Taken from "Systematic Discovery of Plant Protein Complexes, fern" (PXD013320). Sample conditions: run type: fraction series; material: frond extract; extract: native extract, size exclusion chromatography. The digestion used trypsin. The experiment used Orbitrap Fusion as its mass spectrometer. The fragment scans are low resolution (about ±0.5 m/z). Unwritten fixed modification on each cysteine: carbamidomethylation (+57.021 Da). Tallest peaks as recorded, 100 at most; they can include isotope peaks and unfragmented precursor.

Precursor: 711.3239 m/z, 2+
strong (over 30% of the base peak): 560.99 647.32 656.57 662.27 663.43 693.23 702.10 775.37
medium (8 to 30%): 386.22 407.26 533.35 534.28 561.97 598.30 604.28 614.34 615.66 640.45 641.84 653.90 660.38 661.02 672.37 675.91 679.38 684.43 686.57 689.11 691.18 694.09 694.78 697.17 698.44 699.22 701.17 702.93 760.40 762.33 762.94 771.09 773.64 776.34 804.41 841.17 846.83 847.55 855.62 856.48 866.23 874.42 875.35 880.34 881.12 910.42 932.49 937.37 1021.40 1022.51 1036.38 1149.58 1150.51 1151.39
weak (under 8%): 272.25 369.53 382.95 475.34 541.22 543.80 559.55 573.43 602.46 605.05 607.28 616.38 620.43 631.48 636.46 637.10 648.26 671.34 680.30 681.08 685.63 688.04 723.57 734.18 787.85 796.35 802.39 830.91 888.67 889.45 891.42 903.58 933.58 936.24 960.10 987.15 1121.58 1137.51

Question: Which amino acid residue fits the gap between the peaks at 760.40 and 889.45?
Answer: Spacing 129.05 -> glutamate (E), residue mass 129.04.

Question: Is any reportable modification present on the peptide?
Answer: Yes. To be listed: oxidation on M5 and oxidation on M9.

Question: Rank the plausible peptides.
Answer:
1. DGEVM[Oxidation]VIEM[Oxidation]NPR (99%)

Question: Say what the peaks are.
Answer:
precursor-H2O++ 702.10
y5 662.27
b6 647.32
y9++ 560.99
y6 775.37
b9 1036.38
y7 874.42
y8 1021.40
y6 iso1 776.34
b7 760.40
y3 386.22
y4 533.35
y7 iso1 875.35
b10 1150.51
y8 iso1 1022.51
b10 iso1 1151.39
y11++ 653.90
y2 272.25
b8 889.45
b6 iso1 648.26

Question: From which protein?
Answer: Carbamoyl phosphate synthase arginine-specific large chain, chloroplastic (KP509_04G106800, A0A8T2V0C5), residues 420 to 431.

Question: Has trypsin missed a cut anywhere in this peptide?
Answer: Zero missed sites.

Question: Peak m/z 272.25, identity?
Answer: The ion observed at m/z 272.25 is y2. It represents the last 2 residues (PR), charge 1+.

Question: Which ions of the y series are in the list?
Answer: y2, y3, y4, y5, y6, y7, y8, y9 and y11.